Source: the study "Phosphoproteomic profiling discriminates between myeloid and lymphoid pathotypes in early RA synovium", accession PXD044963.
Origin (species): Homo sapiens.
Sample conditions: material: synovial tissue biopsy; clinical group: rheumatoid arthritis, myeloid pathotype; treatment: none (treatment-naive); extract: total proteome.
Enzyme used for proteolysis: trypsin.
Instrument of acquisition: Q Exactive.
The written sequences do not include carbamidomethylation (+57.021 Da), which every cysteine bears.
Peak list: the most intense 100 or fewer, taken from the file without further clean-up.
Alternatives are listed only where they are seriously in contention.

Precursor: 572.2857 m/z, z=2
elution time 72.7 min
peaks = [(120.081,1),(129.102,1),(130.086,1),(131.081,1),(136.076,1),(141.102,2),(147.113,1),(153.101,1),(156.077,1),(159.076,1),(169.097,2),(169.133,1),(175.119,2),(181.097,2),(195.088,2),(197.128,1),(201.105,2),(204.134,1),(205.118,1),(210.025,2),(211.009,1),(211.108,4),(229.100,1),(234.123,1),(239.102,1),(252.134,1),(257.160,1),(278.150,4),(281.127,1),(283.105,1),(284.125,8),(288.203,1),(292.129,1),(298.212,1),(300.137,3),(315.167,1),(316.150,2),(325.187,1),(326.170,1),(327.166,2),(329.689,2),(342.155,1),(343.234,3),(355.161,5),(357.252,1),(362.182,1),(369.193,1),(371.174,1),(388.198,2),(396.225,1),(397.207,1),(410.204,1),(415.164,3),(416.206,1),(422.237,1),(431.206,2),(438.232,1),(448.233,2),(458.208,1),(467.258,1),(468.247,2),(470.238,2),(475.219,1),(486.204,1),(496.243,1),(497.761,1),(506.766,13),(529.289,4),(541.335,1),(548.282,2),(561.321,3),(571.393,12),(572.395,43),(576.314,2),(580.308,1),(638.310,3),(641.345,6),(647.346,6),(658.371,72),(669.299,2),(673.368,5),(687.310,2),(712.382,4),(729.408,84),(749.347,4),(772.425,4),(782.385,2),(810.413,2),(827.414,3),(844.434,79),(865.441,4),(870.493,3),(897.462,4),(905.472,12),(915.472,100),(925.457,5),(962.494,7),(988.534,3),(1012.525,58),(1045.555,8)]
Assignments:
915.47,y8
729.41,y6
844.43,y7
658.37,y5
1012.53,y9
506.77,y9++
284.13,int. PAD
641.35,y5-NH3
355.16,int. PADA
897.46,y8-H2O
712.38,y6-NH3
827.41,y7-NH3
561.32,y4
300.14,b3
415.16,b4
448.23,y3
175.12,y1
169.10,int. PA
431.21,y3-NH3
141.10,int. PA-CO
329.69,y5++
201.11,a2
458.21,a5
371.17,int. PLC
229.10,b2
497.76,y9-H2O++
288.20,y2
486.20,b5
397.21,int. DAPL
Proposed peptide: MPADAPLCLR
Confidence: 99%
Theoretical neutral mass: 1142.5576 Da
From protein: Fibromodulin (FMOD, Q06828)
Residues: 360-369
Taxon: Homo sapiens
Termini: one end was not made by the enzyme
Residues the ladder does not order: none